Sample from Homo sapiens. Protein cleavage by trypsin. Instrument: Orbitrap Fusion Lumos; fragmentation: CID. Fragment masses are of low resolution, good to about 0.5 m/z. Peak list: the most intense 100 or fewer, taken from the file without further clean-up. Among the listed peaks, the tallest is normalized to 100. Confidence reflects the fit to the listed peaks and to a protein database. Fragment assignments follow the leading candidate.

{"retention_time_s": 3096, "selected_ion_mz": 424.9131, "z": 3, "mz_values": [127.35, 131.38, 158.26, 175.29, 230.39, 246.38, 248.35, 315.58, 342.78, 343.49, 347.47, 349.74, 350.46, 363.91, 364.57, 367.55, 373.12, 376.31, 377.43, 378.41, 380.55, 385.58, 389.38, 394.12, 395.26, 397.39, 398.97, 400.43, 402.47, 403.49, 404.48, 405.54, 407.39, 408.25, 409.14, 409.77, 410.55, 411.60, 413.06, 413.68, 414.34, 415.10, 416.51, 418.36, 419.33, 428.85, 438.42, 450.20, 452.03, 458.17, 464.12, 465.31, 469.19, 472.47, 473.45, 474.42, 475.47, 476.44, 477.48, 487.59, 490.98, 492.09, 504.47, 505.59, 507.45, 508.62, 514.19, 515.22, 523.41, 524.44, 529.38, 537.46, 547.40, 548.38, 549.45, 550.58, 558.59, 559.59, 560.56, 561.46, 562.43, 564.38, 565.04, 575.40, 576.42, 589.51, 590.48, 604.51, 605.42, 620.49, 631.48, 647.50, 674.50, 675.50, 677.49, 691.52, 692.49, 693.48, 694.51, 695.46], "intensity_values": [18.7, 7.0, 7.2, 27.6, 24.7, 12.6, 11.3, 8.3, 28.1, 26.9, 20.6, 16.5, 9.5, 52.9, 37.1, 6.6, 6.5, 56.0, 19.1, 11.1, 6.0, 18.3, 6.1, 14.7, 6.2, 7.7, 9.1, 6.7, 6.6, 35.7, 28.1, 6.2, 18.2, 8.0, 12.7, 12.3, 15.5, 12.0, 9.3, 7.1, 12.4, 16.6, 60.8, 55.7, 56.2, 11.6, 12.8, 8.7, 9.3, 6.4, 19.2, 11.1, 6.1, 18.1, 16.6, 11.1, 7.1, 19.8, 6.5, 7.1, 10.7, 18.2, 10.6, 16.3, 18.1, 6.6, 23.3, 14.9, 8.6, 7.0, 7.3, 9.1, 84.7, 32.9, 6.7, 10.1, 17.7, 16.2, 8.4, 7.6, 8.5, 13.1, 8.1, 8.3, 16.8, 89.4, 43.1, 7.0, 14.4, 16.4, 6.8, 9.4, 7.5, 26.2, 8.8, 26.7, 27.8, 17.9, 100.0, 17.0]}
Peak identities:
y1: 175.29
y6 2+: 342.78
b4 2+: 363.91
y4: 418.36
b2: 476.44
b2 M+1: 477.48
y5-H2O: 529.38
y5: 547.40
y5 M+1: 548.38
b3: 589.51
b3 M+1: 590.48
Interpretation: [TMT6plex]-VFLHEATAR (prob. 99%)
Mods: a TMT 6/10/11-plex tag on the N-terminus | Molecular formula: C55[13C]4H94N15[15N]O15 | Theoretical neutral mass: 1271.7189 Da | Precursor error: -1.1 ppm | Backbone bonds with an ion: 5 of 8 | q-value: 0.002 | Protein match: Sterol regulatory element-binding protein 1 (SREBF1, P36956) | Protein's organism: Homo sapiens